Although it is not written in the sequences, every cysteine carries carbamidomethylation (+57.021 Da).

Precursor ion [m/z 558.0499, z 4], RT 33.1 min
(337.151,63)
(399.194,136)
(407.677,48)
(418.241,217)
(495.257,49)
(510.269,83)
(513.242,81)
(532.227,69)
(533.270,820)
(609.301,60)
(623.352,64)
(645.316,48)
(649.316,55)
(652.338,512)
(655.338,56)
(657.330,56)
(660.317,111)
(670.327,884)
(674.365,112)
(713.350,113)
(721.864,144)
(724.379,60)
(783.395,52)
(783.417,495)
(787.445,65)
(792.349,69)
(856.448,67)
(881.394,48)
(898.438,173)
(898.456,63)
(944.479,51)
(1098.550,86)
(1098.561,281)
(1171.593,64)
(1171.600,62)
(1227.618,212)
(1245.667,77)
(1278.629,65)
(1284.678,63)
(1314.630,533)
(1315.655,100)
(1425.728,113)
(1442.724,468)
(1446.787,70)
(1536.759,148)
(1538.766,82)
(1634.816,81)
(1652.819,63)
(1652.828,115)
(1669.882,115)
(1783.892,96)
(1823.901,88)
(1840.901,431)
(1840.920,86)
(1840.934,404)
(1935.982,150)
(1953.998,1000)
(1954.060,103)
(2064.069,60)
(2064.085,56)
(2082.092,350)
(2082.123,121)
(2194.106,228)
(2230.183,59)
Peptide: FKLGNNLKSESIDIHDVSGR
P(correct): 0.99
Modified residues: none; Theoretical neutral mass: 2228.1549 Da; Bonds covered: 13 of 19; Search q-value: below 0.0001; Protein match: T9SS C-terminal target domain-containing protein (D1632_14900, A0A3M7L9F9); Order not shown by the fragments: S9-E10, S11-I12, V17-R20
Peak annotations: y(4) at 418.241, y(5) at 533.270, b(6)-NH3 at 657.330, y(6) at 670.327, b(6) at 674.365, y(13)-NH3²⁺ at 713.350, y(13)²⁺ at 721.864, y(7) at 783.417, b(7) at 787.445, y(8) at 898.438, y(10) at 1098.550, y(12) at 1314.630, y(13) at 1442.724, y(14)-NH3 at 1538.766, y(15)-NH3 at 1652.828, y(16) at 1783.892, y(17)-NH3 at 1823.901, y(17) at 1840.920, y(18)-H2O at 1935.982, y(18) at 1953.998, y(19)-H2O at 2064.085, y(19) at 2082.092

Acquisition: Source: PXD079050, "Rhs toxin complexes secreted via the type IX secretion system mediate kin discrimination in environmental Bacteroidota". organism=Chryseobacterium nematophagum. Recorded for this sample: material: culture supernatant (secreted proteins); genotype: wild type; time: overnight culture; extract: TCA precipitation. Enzyme used for proteolysis: trypsin. Instrument for these spectra: timsTOF HT.